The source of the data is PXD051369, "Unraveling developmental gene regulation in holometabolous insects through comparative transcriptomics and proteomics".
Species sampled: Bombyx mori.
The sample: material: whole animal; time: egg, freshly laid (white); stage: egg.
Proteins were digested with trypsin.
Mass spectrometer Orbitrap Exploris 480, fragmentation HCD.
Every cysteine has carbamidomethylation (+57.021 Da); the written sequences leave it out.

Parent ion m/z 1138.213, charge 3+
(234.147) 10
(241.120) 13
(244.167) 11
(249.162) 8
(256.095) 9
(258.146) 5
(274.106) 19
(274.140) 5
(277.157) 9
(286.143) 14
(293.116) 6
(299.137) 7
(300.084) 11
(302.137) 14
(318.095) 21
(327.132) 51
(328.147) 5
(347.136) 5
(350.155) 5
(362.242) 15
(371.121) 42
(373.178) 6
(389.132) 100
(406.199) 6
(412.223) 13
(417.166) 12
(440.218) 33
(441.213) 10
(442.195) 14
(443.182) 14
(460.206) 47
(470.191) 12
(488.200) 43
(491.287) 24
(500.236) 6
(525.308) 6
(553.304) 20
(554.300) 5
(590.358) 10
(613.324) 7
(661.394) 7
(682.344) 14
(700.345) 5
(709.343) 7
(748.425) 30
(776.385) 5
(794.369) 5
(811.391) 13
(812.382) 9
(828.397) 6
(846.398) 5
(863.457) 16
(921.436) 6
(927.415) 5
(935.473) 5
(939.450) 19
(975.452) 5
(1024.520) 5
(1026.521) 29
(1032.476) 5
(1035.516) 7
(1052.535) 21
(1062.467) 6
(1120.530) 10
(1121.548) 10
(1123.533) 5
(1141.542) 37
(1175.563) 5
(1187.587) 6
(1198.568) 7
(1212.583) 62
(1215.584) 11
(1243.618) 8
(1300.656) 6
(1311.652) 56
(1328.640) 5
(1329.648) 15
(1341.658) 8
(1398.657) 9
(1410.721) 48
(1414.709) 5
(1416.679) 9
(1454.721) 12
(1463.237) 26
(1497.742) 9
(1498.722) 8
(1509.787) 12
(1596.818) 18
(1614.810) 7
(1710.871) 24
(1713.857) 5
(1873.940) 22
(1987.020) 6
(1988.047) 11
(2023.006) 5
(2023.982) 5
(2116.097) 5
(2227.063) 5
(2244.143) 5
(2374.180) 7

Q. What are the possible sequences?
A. ADSDVPNDILEEQLYNSVVVADYDSAVEKSK
Match probability: 0.90
Not ruled out: none close

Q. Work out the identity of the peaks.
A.
mz,ion
234.147,y2
362.242,y3
491.287,y4
590.358,y5
661.394,y6
748.425,y7
863.457,y8
1026.521,y9
1141.542,y10
1212.583,y11
1311.652,y12
1410.721,y13
1509.787,y14
1596.818,y15
1710.871,y16
1873.940,y17
1987.020,y18
2244.143,y20
1243.618,y22++
1414.709,y25++
1463.237,y26++
274.106,b3
389.132,b4
488.200,b5
927.415,b9
1123.533,y10-H2O
1454.721,y26-NH3++
256.095,b3-H2O
371.121,b4-H2O
470.191,b5-H2O
460.206,a5
249.162,internal LY-CO
258.146,internal EK
277.157,internal LY
286.143,internal VAD
300.084,internal DSD-H2O
302.137,internal SDV
318.095,internal DSD
327.132,internal PND
373.178,internal DSAV
417.166,internal DSDV
440.218,internal PNDI
500.236,internal LEEQ
553.304,internal PNDIL
682.344,internal PNDILE

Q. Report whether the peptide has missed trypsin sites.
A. Yes: after K29 (1 in all).

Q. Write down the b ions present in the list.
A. b3, b4, b5 and b9.